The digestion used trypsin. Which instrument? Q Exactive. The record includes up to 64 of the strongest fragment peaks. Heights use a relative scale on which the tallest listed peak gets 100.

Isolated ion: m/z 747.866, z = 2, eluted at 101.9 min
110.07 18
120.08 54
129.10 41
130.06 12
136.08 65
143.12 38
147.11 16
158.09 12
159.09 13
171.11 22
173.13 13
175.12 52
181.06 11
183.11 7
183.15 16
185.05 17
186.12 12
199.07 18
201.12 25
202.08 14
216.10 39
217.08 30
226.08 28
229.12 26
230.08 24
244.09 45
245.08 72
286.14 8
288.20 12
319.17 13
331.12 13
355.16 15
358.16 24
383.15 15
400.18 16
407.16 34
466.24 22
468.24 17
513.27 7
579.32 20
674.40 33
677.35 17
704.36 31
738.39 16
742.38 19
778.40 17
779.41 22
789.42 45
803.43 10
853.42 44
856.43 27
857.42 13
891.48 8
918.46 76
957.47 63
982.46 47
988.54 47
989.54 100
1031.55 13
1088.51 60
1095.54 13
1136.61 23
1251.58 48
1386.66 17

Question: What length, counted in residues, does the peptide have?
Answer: 13 residues in total.

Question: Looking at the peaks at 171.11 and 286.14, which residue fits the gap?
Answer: The spacing comes out at 115.03. That corresponds to aspartate (D), residue mass 115.03.

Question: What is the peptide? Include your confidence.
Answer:
1. GLDNIEDGM(+15.99)FVLR, 99%

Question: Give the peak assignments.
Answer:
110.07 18 ?
120.08 54 imm(F)
129.10 41 ?
130.06 12 ?
136.08 65 ?
143.12 38 a2
147.11 16 ?
158.09 12 y1-NH3
159.09 13 ?
171.11 22 b2
173.13 13 ?
175.12 52 y1
181.06 11 ?
183.11 7 ?
183.15 16 ?
185.05 17 ?
186.12 12 ?
199.07 18 ?
201.12 25 ?
202.08 14 ?
216.10 39 ?
217.08 30 ?
226.08 28 ?
229.12 26 ?
230.08 24 ?
244.09 45 ?
245.08 72 ?
286.14 8 b3
288.20 12 y2
319.17 13 ?
331.12 13 ?
355.16 15 ?
358.16 24 int(IED)
383.15 15 b4-NH3
400.18 16 b4
407.16 34 ?
466.24 22 ?
468.24 17 ?
513.27 7 b5
579.32 20 ?
674.40 33 y6-CH4SO
677.35 17 ?
704.36 31 ?
738.39 16 y6
742.38 19 ?
778.40 17 ?
779.41 22 ?
789.42 45 y7-CH4SO
803.43 10 ?
853.42 44 y7
856.43 27 ?
857.42 13 ?
891.48 8 ?
918.46 76 y8-CH4SO
957.47 63 ?
982.46 47 y8
988.54 47 ?
989.54 100 ?
1031.55 13 y9-CH4SO
1088.51 60 ?
1095.54 13 y9
1136.61 23 ?
1251.58 48 ?
1386.66 17 ?

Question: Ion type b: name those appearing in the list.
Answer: b2, b3, b4 and b5.

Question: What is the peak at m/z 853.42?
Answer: That's y7 at m/z 853.42, in other words the last 7 residues (DGMFVLR), charge 1+.